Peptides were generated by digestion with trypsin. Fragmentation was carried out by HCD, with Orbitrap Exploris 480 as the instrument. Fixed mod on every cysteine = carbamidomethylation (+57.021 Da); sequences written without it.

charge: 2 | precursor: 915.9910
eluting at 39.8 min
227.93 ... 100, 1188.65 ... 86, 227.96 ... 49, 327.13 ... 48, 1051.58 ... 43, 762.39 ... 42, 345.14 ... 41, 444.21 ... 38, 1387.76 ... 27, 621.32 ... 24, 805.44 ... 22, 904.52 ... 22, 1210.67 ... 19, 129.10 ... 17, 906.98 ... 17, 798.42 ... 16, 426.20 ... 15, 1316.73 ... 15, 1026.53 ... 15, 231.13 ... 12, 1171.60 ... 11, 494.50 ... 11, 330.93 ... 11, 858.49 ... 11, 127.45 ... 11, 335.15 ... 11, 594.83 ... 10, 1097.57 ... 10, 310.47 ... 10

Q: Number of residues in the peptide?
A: Number of residues: 18.

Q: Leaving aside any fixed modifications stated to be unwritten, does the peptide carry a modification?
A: No modifications to list.

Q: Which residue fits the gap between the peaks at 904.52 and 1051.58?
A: The step is 147.06; phenylalanine (F) has residue mass 147.07 and matches it.

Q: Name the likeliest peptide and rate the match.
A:
* DASAVAKHFVALSTNTAK - very strong, 99%

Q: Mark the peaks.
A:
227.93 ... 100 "?", 1188.65 ... 86 "y11", 227.96 ... 49 "?", 327.13 ... 48 "b4-H2O", 1051.58 ... 43 "y10", 762.39 ... 42 "b8-H2O", 345.14 ... 41 "b4", 444.21 ... 38 "b5", 1387.76 ... 27 "y13", 621.32 ... 24 "y6", 805.44 ... 22 "y8", 904.52 ... 22 "y9", 1210.67 ... 19 "b12", 129.10 ... 17 "y1-H2O", 906.98 ... 17 "p-H2O++", 798.42 ... 16 "b16-H2O++", 426.20 ... 15 "b5-H2O", 1316.73 ... 15 "y12", 1026.53 ... 15 "b10", 231.13 ... 12 "?", 1171.60 ... 11 "y11-NH3", 494.50 ... 11 "?", 330.93 ... 11 "?", 858.49 ... 11 "y17++", 127.45 ... 11 "?", 335.15 ... 11 "?", 594.83 ... 10 "y11++", 1097.57 ... 10 "b11", 310.47 ... 10 "?"

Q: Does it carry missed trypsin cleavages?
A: Yes: after K7 (1 in all).

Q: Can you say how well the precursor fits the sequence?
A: Expected m/z 915.9891; deviation +2.1 ppm.